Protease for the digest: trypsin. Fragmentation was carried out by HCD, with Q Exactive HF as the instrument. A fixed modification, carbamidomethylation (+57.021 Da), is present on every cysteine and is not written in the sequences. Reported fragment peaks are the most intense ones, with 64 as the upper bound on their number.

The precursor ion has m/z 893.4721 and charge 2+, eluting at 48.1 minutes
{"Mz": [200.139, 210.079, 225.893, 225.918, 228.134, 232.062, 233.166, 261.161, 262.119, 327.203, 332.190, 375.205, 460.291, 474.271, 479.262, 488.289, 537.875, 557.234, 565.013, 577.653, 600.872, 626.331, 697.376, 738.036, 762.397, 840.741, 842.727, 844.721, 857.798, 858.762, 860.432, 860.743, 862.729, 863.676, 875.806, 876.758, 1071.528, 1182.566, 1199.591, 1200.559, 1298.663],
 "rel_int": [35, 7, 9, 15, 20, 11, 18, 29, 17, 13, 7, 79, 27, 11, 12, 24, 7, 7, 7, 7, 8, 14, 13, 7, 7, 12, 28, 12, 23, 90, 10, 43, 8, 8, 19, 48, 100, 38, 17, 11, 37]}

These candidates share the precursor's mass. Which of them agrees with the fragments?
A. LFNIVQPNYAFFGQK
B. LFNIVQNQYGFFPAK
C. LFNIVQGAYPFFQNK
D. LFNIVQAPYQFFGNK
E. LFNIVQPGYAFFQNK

LFNIVQPNYAFFGQK, option A. How many b and y ions match? 11 for A, 6 for B, 6 for C, 6 for D and 6 for E.

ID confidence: secure
Assignments: 332.190 y3; 479.262 y4; 626.331 y5; 697.376 y6; 860.432 y7; 1071.528 y9; 1199.591 y10; 1298.663 y11; 261.161 b2; 375.205 b3; 488.289 b4; 1182.566 y10-NH3; 233.166 a2; 460.291 a4; 200.139 internal NI-CO; 228.134 internal NI; 262.119 internal FN; 327.203 internal NIV; 474.271 internal FNIV